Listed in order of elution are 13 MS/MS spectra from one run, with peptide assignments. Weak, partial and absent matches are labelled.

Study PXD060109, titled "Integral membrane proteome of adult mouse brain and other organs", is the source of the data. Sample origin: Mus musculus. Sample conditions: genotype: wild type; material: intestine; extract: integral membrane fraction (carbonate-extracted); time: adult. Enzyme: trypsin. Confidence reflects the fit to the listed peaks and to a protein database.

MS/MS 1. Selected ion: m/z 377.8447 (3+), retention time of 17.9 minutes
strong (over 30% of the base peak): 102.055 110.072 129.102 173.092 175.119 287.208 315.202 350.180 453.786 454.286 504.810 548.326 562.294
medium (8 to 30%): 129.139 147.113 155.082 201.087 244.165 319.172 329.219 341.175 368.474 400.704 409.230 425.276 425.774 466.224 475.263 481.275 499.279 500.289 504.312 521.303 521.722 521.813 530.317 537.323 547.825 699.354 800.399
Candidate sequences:
1) AEMTHSK[Formyl]SGR [0.70]
2) AEMTHS[Formyl]KSGR [0.10]
3) AEMTHSKS[Formyl]GR [0.10]
Protein: Epithelial cell adhesion molecule (Epcam, Q99JW5); Location: 71-80
Fragment matches for the first candidate: 175.119 (y1 +R), 319.172 (y3 +SG), 475.263 (y4 +K[Formyl]), 562.294 (y5 +S), 699.354 (y6 +H), 350.180 (y6++), 800.399 (y7 +T), 400.704 (y7++), 466.224 (y8++ +M), 201.087 (b2 +AE), 341.175 (y6-H2O++), 173.092 (a2), 102.055 (imm(E)), 110.072 (imm(H))

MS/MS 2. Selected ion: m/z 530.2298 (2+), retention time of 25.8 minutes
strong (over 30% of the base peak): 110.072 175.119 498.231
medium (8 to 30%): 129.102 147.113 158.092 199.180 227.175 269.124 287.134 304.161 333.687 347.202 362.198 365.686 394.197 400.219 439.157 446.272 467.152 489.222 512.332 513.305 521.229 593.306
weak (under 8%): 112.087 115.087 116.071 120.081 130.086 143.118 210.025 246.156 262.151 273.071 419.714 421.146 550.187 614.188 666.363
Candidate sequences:
1) [Formyl]-EDGHM[Oxidation]VTAR [0.90]
Modifications: formylation on the N-terminus and oxidation on M5; Protein: Mitochondrial amidoxime reducing component 2 (Mtarc2, Q922Q1); Location: 98-106
Fragment matches: 175.119 (y1 +R), 246.156 (y2 +A), 347.202 (y3 +T), 446.272 (y4 +V), 593.306 (y5 +M[Oxidation]), 365.686 (y6++ +H), 394.197 (y7++ +G), 273.071 (b2 +[Formyl]-ED), 467.152 (b4 +GH), 614.188 (b5 +M[Oxidation]), 158.092 (y1-NH3), 666.363 (y6-CH4SO), 333.687 (y6-CH4SO++), 362.198 (y7-CH4SO++), 550.187 (b5-CH4SO), 439.157 (a4), 498.231 (precursor-CH4SO++), 521.229 (precursor-H2O++), 110.072 (imm(H)), 112.087 (imm(R-NH3))

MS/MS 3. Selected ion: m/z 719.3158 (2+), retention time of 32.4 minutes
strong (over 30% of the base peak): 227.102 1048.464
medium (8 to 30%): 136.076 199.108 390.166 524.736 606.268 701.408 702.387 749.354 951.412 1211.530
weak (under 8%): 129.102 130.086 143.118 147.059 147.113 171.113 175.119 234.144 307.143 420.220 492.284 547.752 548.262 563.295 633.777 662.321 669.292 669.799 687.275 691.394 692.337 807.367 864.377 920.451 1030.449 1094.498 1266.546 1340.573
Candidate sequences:
1) PEYPSDSNQSGTR [0.99]
Modifications: none; Protein: Alkaline phosphatase (Alpi, F8VPQ6); Location: 235-247
Fragment matches: 175.119 (y1 +R), 420.220 (y4 +SGT), 662.321 (y6 +NQ), 749.354 (y7 +S), 864.377 (y8 +D), 951.412 (y9 +S), 1048.464 (y10 +P), 524.736 (y10++), 1211.530 (y11 +Y), 606.268 (y11++), 1340.573 (y12 +E), 227.102 (b2 +PE), 390.166 (b3 +Y), 1030.449 (y10-H2O), 199.108 (a2), 136.076 (imm(Y))

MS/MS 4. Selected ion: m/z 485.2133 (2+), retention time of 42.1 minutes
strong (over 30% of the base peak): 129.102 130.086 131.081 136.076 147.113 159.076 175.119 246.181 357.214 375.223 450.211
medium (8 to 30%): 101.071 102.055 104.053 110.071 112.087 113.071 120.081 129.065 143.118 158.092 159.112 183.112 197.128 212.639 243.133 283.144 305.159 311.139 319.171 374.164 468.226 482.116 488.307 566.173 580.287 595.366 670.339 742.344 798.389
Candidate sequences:
1) ASDGC[Trioxidation]LEVK [0.85]
Modifications: trioxidation on C5
Fragment matches: 147.113 (y1 +K), 246.181 (y2 +V), 375.223 (y3 +E), 488.307 (y4 +L), 159.076 (b2 +AS), 482.116 (b5 +DGC[Trioxidation]), 129.102 (y1-H2O), 130.086 (y1-NH3), 357.214 (y3-H2O), 131.081 (a2), 243.133 (internal-LE), 102.055 (imm(E))

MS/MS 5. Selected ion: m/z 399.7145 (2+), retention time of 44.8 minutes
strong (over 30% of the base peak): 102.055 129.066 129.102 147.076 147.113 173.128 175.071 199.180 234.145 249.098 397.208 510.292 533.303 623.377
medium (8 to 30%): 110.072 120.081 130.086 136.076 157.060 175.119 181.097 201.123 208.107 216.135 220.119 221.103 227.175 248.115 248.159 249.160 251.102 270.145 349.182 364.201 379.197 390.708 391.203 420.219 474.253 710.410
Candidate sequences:
1) QHLASSR [0.98]
Modifications: none; Protein: Lactase/phlorizin hydrolase (Lct, F8VPT3); Location: 1182-1188
Fragment matches: 175.119 (y1 +R), 349.182 (y3 +SS), 420.219 (y4 +A), 533.303 (y5 +L), 248.115 (b2-H2O), 249.098 (b2-NH3), 390.708 (precursor-H2O++), 391.203 (precursor-NH3++), 110.072 (imm(H))

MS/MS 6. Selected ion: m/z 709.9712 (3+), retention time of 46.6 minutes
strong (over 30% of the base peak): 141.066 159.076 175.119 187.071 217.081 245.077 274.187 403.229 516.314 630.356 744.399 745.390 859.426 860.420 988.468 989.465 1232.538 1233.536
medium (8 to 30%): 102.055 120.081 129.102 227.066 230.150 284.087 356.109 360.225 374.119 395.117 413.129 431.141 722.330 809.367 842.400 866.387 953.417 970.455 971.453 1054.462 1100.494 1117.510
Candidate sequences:
1) TKSC[Trioxidation]SGVEFSTSGSSNTDTGK [0.35]
Fragment matches: 722.330 (y7), 809.367 (y8 +S), 866.387 (y9 +G), 953.417 (y10 +S), 1054.462 (y11 +T), 230.150 (b2 +TK), 129.102 (y1-H2O), 102.055 (imm(E)), 120.081 (imm(F))

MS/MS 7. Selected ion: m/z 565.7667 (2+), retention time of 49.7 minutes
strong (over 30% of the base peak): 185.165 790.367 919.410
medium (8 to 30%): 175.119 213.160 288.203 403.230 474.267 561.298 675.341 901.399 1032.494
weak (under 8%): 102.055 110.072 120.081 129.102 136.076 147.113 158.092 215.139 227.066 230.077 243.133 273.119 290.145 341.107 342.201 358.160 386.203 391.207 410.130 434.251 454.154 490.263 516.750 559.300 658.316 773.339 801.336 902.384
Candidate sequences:
1) AYRC[Trioxidation]VSDIR [0.40]
Fragment matches: 175.119 (y1 +R), 288.203 (y2 +I), 403.230 (y3 +D), 490.263 (y4 +S), 391.207 (b3 +AYR), 158.092 (y1-NH3), 386.203 (y3-NH3), 136.076 (imm(Y))

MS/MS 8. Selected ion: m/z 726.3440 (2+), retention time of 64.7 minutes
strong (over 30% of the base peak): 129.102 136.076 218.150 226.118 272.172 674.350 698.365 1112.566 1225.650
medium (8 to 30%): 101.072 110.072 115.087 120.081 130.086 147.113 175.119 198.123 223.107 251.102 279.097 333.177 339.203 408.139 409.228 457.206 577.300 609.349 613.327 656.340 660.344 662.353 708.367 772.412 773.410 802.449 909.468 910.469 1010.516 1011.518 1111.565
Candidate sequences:
1) [Formyl]-SYENQKPPFDAK [0.65]
2) S[Formyl]YENQKPPFDAK [0.20]
Protein: NADPH--cytochrome P450 reductase (Por, P37040); Location: 268-279
Fragment matches for the first candidate: 147.113 (y1 +K), 218.150 (y2 +A), 333.177 (y3 +D), 577.300 (y5 +PF), 674.350 (y6 +P), 802.449 (y7 +K), 279.097 (b2 +[Formyl]-SY), 408.139 (b3 +E), 129.102 (y1-H2O), 130.086 (y1-NH3), 656.340 (y6-H2O), 251.102 (a2), 457.206 (internal-PPFD), 101.072 (imm(Q)), 120.081 (imm(F)), 136.076 (imm(Y))

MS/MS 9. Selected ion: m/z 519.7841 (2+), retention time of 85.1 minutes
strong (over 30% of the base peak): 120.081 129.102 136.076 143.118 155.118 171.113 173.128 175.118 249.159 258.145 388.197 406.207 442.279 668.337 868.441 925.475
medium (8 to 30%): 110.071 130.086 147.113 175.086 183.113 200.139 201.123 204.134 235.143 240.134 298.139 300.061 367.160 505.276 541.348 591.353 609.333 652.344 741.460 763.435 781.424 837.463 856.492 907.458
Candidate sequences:
1) LGSIYVW[Oxidation]GK [0.90]
Modifications: oxidation on W7; Protein: Sucrase-isomaltase, intestinal (Sis, F8VQM5); Location: 1760-1768
Fragment matches: 147.113 (y1 +K), 204.134 (y2 +G), 406.207 (y3 +W[Oxidation]), 505.276 (y4 +V), 668.337 (y5 +Y), 781.424 (y6 +I), 925.475 (y8 +GS), 171.113 (b2 +LG), 258.145 (b3 +S), 129.102 (y1-H2O), 130.086 (y1-NH3), 388.197 (y3-H2O), 907.458 (y8-H2O), 240.134 (b3-H2O), 143.118 (a2), 173.128 (internal-SI-CO), 183.113 (internal-SI-H2O), 201.123 (internal-SI), 136.076 (imm(Y))

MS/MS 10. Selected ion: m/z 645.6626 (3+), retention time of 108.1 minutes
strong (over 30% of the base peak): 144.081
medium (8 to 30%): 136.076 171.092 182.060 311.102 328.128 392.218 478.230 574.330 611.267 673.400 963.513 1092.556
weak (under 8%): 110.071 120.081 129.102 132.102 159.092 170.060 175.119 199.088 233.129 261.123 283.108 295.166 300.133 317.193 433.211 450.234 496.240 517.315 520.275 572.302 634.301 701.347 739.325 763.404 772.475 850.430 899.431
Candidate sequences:
1) GSGFWVAESGGQVVGTVAAR [0.90]
Modifications: none; Protein: N-acetyltransferase 8 (Nat8, Q9JIY7); Location: 106-125
Fragment matches: 175.119 (y1 +R), 317.193 (y3 +AA), 517.315 (y5 +TV), 574.330 (y6 +G), 673.400 (y7 +V), 772.475 (y8 +V), 634.301 (b6), 120.081 (imm(F)), 159.092 (imm(W))

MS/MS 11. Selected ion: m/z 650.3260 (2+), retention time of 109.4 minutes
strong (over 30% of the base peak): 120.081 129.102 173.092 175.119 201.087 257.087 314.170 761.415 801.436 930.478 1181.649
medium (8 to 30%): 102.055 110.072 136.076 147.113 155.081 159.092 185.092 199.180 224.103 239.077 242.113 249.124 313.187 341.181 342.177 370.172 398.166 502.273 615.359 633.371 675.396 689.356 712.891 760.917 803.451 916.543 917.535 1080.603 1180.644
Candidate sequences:
1) [Formyl]-NNIEWLNVNR [0.85]
Modifications: formylation on the N-terminus; Protein: Glutamyl aminopeptidase (Enpep, P16406); Location: 925-934
Fragment matches: 175.119 (y1 +R), 502.273 (y4 +NVN), 615.359 (y5 +L), 801.436 (y6 +W), 930.478 (y7 +E), 257.087 (b2 +[Formyl]-NN), 370.172 (b3 +I), 239.077 (b2-H2O), 342.177 (a3), 102.055 (imm(E)), 159.092 (imm(W))

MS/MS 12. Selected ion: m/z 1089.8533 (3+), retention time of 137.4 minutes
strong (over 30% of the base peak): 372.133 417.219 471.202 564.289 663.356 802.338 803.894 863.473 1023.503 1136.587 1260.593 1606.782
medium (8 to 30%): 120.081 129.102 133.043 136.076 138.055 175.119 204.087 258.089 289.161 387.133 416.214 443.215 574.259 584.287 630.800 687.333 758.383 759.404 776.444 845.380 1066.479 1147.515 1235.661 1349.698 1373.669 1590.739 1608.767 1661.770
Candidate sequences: no confident match

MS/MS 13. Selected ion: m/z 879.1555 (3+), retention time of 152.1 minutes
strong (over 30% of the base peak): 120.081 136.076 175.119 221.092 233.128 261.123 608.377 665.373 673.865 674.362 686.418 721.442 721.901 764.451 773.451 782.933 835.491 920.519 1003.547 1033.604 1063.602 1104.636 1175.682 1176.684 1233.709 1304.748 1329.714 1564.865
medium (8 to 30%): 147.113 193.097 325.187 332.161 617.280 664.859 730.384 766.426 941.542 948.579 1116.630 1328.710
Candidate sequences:
1) IPYITLSTGGIETLAAIFSGLVIER with an M+1 precursor [0.90]
Modifications: none; Protein: Solute carrier family 2, facilitated glucose transporter member 9 (Slc2a9, Q3T9X0); Location: 334-358
Fragment matches: 175.119 (y1 +R), 686.418 (y6), 773.451 (y7 +S), 920.519 (y8 +F), 1033.604 (y9 +I), 1104.636 (y10 +A), 1175.682 (y11 +A), 1003.547 (b10), 1116.630 (b11 +I), 1328.710 (b13-H2O), 120.081 (imm(F)), 136.076 (imm(Y)), 1176.684 (y11 isotope), 1329.714 (b13-H2O isotope)